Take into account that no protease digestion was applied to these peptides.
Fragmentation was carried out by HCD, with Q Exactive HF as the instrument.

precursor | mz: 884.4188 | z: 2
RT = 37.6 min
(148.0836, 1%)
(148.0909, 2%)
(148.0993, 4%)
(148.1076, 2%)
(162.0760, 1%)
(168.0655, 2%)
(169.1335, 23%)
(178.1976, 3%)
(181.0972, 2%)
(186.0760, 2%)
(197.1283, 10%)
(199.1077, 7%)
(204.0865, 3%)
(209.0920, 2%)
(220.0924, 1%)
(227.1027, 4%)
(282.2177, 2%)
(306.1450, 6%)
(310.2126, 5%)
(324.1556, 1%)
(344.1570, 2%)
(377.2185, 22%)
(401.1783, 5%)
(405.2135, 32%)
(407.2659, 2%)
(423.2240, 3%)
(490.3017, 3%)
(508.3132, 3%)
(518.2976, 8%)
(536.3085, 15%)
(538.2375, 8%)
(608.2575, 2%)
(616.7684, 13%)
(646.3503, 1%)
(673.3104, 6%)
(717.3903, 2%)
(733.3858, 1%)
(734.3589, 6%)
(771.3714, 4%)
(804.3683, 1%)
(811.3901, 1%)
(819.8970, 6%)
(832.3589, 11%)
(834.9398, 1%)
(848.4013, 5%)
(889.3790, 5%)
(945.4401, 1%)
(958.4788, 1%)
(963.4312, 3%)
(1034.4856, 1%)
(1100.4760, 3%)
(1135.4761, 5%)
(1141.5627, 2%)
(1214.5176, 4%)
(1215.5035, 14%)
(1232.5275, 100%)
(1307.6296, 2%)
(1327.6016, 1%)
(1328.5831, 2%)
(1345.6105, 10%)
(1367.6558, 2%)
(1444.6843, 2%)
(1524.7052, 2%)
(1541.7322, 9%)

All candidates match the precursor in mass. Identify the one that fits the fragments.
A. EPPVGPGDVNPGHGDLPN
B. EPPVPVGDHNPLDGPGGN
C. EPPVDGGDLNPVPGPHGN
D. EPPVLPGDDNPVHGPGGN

Pick D, EPPVLPGDDNPVHGPGGN. Ion types: b and y; matched: 10 for A, 12 for B, 9 for C and 21 for D.

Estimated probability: 99%
Fragment ions:
mz,ion
1232.5275,y13+
405.2135,b4-H2O+
169.1335,int. PV-CO
536.3085,b5+
1215.5035,y13-NH3+
616.7684,y13++
1345.6105,y14+
197.1283,int. PV
1541.7322,y16+
538.2375,y6+
518.2976,b5-H2O+
199.1077,a2+
819.8970,y17++
673.3104,y14++
734.3589,y8+
306.1450,b3-H2O+
1135.4761,y12+
401.1783,y5+
848.4013,y9+
310.2126,int. PVL
227.1027,b2+
1214.5176,y13-H2O+
771.3714,y16++
963.4312,y10+
423.2240,b4+
508.3132,a5+
344.1570,y4+
209.0920,b2-H2O+
1524.7052,y16-NH3+
1444.6843,y15+
608.2575,y13-NH3++
1328.5831,y14-NH3+
1367.6558,b13+
407.2659,int. PPVL
324.1556,b3+
811.3901,y17-NH3++
1034.4856,b10+
1327.6016,y14-H2O+